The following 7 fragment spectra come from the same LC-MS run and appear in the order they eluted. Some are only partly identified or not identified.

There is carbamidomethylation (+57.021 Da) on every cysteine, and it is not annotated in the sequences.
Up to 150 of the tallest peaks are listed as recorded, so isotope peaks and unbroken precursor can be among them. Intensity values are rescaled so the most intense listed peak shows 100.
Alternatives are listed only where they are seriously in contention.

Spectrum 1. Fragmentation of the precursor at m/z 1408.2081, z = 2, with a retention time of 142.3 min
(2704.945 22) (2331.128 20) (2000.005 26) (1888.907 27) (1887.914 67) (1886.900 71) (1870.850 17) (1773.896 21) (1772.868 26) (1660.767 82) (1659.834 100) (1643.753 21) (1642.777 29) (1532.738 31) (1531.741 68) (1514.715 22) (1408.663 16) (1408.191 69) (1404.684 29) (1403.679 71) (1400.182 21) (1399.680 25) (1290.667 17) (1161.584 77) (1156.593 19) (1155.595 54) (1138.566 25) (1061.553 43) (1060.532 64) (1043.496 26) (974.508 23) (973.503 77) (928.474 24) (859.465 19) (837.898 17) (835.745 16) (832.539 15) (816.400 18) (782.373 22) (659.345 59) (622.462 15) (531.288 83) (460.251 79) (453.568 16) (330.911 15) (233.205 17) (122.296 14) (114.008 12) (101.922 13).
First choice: VSGLQGSDALNIQQNQTSGGSLQAGQQK via the M+1 peak [90%]
From protein: Transcription factor Sp1 (SP1, P08047)
Protein positions: 359-386
Identified fragments:
m/z 460.251: y4+
m/z 531.288: y5+
m/z 659.345: y6+
m/z 859.465: y8+
m/z 928.474: b10+
m/z 973.503: y10+
m/z 974.508: y10+ M+1
m/z 1043.496: y11-NH3+
m/z 1060.532: y11+
m/z 1138.566: b12-NH3+
m/z 1155.595: b12+
m/z 1156.593: b12+ M+1
m/z 1161.584: y12+
m/z 1403.679: y14+
m/z 1404.684: y14+ M+1
m/z 1514.715: y15-NH3+
m/z 1531.741: y15+
m/z 1532.738: y15+ M+1
m/z 1642.777: y16-NH3+
m/z 1772.868: y17+
m/z 1886.900: y18+
m/z 1887.914: y18+ M+1
m/z 1888.907: y18+ M+2
m/z 2000.005: y19+

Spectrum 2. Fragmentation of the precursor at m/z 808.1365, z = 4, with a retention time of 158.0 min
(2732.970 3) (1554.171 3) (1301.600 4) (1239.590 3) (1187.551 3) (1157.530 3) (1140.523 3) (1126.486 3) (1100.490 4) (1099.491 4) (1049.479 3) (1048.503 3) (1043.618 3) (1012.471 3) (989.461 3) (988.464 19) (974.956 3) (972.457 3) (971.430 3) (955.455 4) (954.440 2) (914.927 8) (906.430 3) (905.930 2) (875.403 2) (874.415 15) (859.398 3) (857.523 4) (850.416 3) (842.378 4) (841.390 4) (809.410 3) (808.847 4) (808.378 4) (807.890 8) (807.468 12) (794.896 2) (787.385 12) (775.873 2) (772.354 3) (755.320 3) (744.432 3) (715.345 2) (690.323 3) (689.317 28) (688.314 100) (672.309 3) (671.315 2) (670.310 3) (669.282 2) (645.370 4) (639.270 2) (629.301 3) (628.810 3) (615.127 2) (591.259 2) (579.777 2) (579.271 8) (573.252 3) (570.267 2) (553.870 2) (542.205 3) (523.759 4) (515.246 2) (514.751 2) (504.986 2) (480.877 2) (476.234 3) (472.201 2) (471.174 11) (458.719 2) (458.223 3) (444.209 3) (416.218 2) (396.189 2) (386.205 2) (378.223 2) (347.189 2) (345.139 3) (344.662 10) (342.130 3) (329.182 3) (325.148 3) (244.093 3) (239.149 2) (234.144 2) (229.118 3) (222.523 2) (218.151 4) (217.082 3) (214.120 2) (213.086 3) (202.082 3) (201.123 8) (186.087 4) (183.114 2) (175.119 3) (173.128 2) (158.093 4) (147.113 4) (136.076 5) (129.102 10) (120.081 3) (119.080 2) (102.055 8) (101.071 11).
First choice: QKQEEESLGQVTDQVEVNAQNSVPDEEAK via the M+1 peak [90%]
From protein: Caldesmon (CALD1, Q05682)
Protein positions: 52-80
Identified fragments:
m/z 101.071: a1+
m/z 102.055: imm E
m/z 120.081: b2-H2O++
m/z 129.102: y1-H2O+
m/z 147.113: y1+
m/z 158.093: internal GQ-CO
m/z 186.087: internal GQ
m/z 201.123: y2-NH3+
m/z 202.082: internal NS
m/z 213.086: internal PD
m/z 214.120: internal VN
m/z 217.082: internal ES
m/z 218.151: y2+
m/z 229.118: internal VE
m/z 239.149: b2-H2O+
m/z 244.093: internal DQ
m/z 329.182: y3-H2O+
m/z 342.130: internal PDE
m/z 344.662: y6++
m/z 345.139: internal TDQ
m/z 347.189: y3+
m/z 386.205: internal KQE
m/z 444.209: internal QVTD
m/z 458.223: y4-H2O+
m/z 471.174: internal PDEE
m/z 472.201: internal DQVE
m/z 476.234: y4+
m/z 515.246: b9++
m/z 570.267: b10-H2O++
m/z 573.252: y5-H2O+
m/z 579.271: b10++
m/z 579.777: b10++ M+1
m/z 591.259: y5+
m/z 628.810: b11++
m/z 670.310: y6-H2O+
m/z 671.315: y6-H2O+ M+1
m/z 688.314: y6+
m/z 689.317: y6+ M+1
m/z 690.323: y6+ M+2
m/z 755.320: b6-NH3+
m/z 772.354: b6+
m/z 775.873: y28++++
m/z 787.385: y7+
m/z 850.416: b15++
m/z 874.415: y8+
m/z 905.930: b16-H2O++
m/z 906.430: b16-H2O++ M+1
m/z 914.927: b16++
m/z 954.440: b8-H2O+
m/z 971.430: y9-NH3+
m/z 972.457: b8+
m/z 988.464: y9+
m/z 989.461: y9+ M+1
m/z 1012.471: b9-NH3+
m/z 1048.503: b19-NH3++
m/z 1099.491: y10-NH3+
m/z 1100.490: y10-NH3+ M+1
m/z 1140.523: b10-NH3+
m/z 1157.530: b10+
m/z 1187.551: y11+
m/z 1239.590: b11-NH3+
m/z 1301.600: y12+

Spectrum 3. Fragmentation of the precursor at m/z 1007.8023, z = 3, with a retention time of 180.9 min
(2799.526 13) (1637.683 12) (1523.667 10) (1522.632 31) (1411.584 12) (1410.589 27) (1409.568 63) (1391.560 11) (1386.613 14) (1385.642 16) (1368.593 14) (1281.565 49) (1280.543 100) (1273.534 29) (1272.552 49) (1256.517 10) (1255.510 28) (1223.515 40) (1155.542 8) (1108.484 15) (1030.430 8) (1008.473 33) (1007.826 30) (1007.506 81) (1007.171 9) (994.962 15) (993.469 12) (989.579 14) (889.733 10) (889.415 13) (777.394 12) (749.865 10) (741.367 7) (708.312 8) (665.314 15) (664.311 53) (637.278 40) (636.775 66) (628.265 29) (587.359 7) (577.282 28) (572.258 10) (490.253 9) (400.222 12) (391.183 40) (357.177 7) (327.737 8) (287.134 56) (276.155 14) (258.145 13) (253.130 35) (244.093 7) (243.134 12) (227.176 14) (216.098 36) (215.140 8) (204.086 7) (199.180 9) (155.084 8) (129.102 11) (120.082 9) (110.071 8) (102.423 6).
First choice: SQALGNQNSENEILLEGDDDTLSSVDEK via the M+1 peak [90%]
From protein: Lipopolysaccharide-responsive and beige-like anchor protein (LRBA, P50851)
Protein positions: 2042-2069
Identified fragments:
m/z 129.102: y1-H2O+
m/z 199.180: internal IL-CO
m/z 215.140: internal TL
m/z 216.098: b2+
m/z 227.176: internal IL
m/z 243.134: internal EI
m/z 244.093: internal EN
m/z 258.145: y2-H2O+
m/z 276.155: y2+
m/z 287.134: b3+
m/z 357.177: internal NEI
m/z 391.183: y3+
m/z 400.222: b4+
m/z 490.253: y4+
m/z 577.282: y5+
m/z 664.311: y6+
m/z 665.314: y6+ M+1
m/z 777.394: y7+
m/z 993.469: y9+
m/z 1108.484: y10+
m/z 1223.515: y11+
m/z 1255.510: b12-NH3+
m/z 1256.517: b12-NH3+ M+1
m/z 1272.552: b12+
m/z 1280.543: y12+
m/z 1368.593: b13-NH3+
m/z 1385.642: b13+
m/z 1391.560: y13-H2O+
m/z 1409.568: y13+

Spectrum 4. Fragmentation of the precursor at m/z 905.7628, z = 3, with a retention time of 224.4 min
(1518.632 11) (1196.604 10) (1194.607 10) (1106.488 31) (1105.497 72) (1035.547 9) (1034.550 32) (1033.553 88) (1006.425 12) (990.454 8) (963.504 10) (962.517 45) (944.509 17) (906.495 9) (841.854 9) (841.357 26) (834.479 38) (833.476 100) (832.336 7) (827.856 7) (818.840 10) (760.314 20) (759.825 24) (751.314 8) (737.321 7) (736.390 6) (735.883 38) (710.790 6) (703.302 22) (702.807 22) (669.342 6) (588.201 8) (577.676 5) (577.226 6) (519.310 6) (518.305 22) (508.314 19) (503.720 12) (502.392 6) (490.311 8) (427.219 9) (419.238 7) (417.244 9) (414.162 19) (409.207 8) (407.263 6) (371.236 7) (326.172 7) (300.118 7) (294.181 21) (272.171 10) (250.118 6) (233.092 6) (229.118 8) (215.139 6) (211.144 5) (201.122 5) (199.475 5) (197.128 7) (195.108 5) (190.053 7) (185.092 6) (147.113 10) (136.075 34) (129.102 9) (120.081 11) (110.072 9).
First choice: VPLAHPEDMDPSDNYAEPIDTIFK via the M+1 peak [90%]
From protein: Rho GTPase-activating protein 5 (ARHGAP5, Q13017)
Protein positions: 1077-1100
Identified fragments:
m/z 110.072: imm H
m/z 120.081: imm F
m/z 129.102: y1-H2O+
m/z 136.075: imm Y
m/z 147.113: y1+
m/z 185.092: internal PS
m/z 197.128: b2+
m/z 201.122: internal ID-CO
m/z 211.144: internal PL
m/z 215.139: internal TI
m/z 229.118: internal ID
m/z 294.181: y2+
m/z 300.118: internal DPS
m/z 326.172: internal PID
m/z 407.263: y3+
m/z 414.162: internal PSDN
m/z 417.244: y7++
m/z 419.238: internal PLAH
m/z 427.219: internal PIDT
m/z 490.311: y4-H2O+
m/z 508.314: y4+
m/z 518.305: b5+
m/z 519.310: b5+ M+1
m/z 577.226: internal PSDNY
m/z 702.807: b13++
m/z 751.314: b14-NH3++
m/z 759.825: b14++
m/z 833.476: y7+
m/z 834.479: y7+ M+1
m/z 841.357: b15++
m/z 841.854: b15++ M+1
m/z 944.509: y8-H2O+
m/z 962.517: y8+
m/z 990.454: b9+
m/z 1033.553: y9+
m/z 1034.550: y9+ M+1
m/z 1035.547: y9+ M+2
m/z 1105.497: b10+
m/z 1196.604: y10+
m/z 1518.632: b14+

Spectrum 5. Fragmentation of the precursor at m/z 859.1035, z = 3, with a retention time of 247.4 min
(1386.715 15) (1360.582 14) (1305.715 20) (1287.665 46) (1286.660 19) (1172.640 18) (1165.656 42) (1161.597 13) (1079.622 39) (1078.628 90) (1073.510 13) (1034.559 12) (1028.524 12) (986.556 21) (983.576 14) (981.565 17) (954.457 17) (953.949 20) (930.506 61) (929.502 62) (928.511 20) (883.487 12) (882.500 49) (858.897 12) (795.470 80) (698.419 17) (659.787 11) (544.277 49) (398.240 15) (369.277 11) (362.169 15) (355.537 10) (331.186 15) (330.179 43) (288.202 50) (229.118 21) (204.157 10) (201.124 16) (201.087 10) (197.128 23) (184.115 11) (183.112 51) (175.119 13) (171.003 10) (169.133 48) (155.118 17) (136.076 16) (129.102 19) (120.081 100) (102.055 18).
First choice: IDTTSSASWVAGSFSPVSPPVVDLR [90%]
From protein: Inhibitor of Bruton tyrosine kinase (IBTK, Q9P2D0)
Protein positions: 1099-1123
Identified fragments:
m/z 120.081: imm F
m/z 169.133: internal PV-CO
m/z 175.119: y1+
m/z 197.128: internal PV
m/z 201.124: a2+
m/z 229.118: b2+
m/z 288.202: y2+
m/z 398.240: y7++
m/z 698.419: y6+
m/z 795.470: y7+
m/z 882.500: y8+
m/z 981.565: y9+
m/z 1078.628: y10+
m/z 1165.656: y11+

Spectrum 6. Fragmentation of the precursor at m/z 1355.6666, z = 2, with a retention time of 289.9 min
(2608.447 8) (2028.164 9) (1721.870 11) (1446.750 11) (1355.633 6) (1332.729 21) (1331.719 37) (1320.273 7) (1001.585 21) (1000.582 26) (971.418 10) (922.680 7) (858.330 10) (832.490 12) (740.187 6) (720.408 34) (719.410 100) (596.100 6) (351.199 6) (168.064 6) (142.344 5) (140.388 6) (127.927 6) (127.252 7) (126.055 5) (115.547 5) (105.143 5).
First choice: NECLEAGTLFQDPSFPAIPSALGFK via the M+1 peak [55%] / N[Deamidated]ECLEAGTLFQDPSFPAIPSALGFK [35%]
A deamidated peptide is hard to tell from a heavier isotope of the unmodified one.
From protein: Calpain-2 catalytic subunit (CAPN2, P17655)
Protein positions: 37-61
Identified fragments (first sequence):
m/z 351.199: y3+
m/z 719.410: y7+
m/z 720.408: y7+ M+1
m/z 832.490: y8+
m/z 858.330: b8-NH3+
m/z 971.418: b9-NH3+
m/z 1000.582: y10+
m/z 1001.585: y10+ M+1
m/z 1331.719: y13+
m/z 1332.729: y13+ M+1
m/z 1446.750: y14+
m/z 1721.870: y16+

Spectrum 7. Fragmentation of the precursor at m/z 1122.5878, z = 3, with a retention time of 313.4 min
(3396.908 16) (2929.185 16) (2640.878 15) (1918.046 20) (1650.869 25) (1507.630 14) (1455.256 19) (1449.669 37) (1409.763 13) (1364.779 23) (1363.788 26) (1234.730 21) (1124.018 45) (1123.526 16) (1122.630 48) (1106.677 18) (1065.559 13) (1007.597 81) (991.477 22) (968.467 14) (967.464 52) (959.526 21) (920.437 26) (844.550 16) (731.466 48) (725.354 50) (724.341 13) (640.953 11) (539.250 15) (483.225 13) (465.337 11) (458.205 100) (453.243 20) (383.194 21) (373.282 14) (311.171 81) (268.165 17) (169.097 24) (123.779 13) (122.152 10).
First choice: [Acetyl]-LGGGMPGLGQGPPTDAPAVDTAEQVYISSLALLK [90%]
From protein: 26S proteasome non-ATPase regulatory subunit 14 (PSMD14, O00487)
Protein positions: 7-40
Identified fragments:
m/z 169.097: internal AP
m/z 268.165: internal PGL
m/z 373.282: y3+
m/z 383.194: internal PAVD
m/z 453.243: internal PGLGQ
m/z 458.205: b5+
m/z 725.354: b8+
m/z 731.466: y7+
m/z 844.550: y8+
m/z 959.526: y18++
m/z 967.464: b11+
m/z 968.467: b11+ M+1
m/z 1007.597: y9+
m/z 1106.677: y10+
m/z 1234.730: y11+
m/z 1363.788: y12+
m/z 1650.869: y15+
m/z 1918.046: y18+

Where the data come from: The biological source of the sample is Homo sapiens. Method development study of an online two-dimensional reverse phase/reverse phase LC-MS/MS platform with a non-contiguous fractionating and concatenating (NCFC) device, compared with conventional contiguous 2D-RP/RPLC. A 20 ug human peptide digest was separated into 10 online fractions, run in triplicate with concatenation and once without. Sample conditions: fraction: 05. Proteolysis was carried out with trypsin. Precursors were fragmented using HCD.